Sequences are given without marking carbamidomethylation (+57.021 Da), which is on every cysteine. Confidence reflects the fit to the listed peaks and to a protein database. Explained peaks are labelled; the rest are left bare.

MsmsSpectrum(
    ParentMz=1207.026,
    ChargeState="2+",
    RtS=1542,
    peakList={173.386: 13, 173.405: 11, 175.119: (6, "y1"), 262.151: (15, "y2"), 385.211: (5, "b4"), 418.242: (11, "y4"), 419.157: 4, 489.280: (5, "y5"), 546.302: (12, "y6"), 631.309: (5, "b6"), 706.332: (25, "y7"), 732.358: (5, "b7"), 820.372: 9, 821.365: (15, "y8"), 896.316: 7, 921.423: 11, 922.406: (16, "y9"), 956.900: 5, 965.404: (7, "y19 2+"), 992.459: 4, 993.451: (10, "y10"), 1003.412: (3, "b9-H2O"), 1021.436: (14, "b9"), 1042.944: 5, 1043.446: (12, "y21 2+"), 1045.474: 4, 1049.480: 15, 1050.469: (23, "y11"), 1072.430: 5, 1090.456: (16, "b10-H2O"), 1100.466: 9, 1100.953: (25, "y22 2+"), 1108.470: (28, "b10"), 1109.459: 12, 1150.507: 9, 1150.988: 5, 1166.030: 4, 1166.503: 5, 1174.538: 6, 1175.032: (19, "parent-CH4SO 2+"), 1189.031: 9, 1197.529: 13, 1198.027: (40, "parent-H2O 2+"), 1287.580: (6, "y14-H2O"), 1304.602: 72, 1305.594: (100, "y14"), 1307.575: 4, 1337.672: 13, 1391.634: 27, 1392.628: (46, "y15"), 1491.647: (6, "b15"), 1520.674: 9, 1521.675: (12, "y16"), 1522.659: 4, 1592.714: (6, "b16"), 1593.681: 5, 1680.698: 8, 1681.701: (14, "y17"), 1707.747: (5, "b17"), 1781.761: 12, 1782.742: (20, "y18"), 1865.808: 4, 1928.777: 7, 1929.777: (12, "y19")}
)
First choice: LVN[Deamidated]GVM[Oxidation]TCESPGTGATN[Deamidated]CGAGVSR [95%]
PTMs: deamidation on N3, oxidation on M6 and deamidation on N17; Chemical formula: C94H157N29O39S3; Theoretical neutral mass: 2412.0356 Da; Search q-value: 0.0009; Source protein: Periplasmic oligopeptide-binding protein (oppA, A0A0D8FXN5); Species: Ferrimicrobium acidiphilum; Measured neutral mass: 2412.037 Da

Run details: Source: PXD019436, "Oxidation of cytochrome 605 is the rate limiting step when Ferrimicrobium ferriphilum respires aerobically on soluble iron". Source organism: Ferrimicrobium acidiphilum DSM 19497. The sample: run type: fraction series; strain: DSM 19497; material: cells; fraction: basic reverse phase fraction 07. Enzyme used for proteolysis: trypsin. Precursors were fragmented using HCD; instrument: Orbitrap Fusion.